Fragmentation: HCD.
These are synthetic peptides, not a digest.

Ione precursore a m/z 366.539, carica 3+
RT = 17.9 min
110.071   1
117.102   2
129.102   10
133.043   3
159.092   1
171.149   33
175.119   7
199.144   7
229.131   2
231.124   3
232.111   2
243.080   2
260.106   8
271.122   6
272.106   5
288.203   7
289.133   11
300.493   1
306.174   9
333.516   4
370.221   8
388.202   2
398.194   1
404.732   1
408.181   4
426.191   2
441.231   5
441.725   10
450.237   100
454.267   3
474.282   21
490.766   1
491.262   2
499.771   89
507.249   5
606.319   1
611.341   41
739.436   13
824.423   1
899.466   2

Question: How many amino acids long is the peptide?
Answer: Residue count: 8.

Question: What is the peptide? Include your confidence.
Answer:
- VVC(cam)KHWLR, 0.99

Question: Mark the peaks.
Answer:
110.07: immonium H
133.04: immonium C(cam)
159.09: immonium W
171.15: a2
175.12: y1
199.14: b2
229.13: y3-NH3++
232.11: VC(cam)-CO internal
260.11: VC(cam) internal
288.20: y2
289.13: C(cam)K internal
300.49: y6+++
306.17: y4++
333.52: y7+++
370.22: y5++
388.20: VC(cam)K internal
426.19: C(cam)KH internal
441.73: y6-NH3++
450.24: y6++
474.28: y3
491.26: y7-NH3++
499.77: y7++
606.32: b5-H2O
611.34: y4
739.44: y5
899.47: y6